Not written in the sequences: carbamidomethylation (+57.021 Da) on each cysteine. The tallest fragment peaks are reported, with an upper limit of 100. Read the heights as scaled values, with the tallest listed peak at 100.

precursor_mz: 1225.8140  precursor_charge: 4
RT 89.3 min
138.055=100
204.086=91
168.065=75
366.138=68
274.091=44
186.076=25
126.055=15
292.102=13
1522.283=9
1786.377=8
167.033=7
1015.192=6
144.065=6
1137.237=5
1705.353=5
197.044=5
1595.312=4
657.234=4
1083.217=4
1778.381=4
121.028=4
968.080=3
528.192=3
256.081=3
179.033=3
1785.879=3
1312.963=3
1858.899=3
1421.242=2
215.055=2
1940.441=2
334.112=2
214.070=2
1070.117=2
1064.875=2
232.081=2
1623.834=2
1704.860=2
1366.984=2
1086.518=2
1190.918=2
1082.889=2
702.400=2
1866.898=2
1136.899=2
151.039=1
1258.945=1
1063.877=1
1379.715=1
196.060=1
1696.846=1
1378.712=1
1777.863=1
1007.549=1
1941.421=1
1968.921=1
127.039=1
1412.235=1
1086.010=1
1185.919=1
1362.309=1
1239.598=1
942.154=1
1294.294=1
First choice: unassigned

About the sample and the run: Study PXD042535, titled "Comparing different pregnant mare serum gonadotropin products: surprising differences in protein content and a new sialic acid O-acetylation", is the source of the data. The sample comes from Equus caballus. Protease for the digest: trypsin. The mass spectrometer was Q Exactive.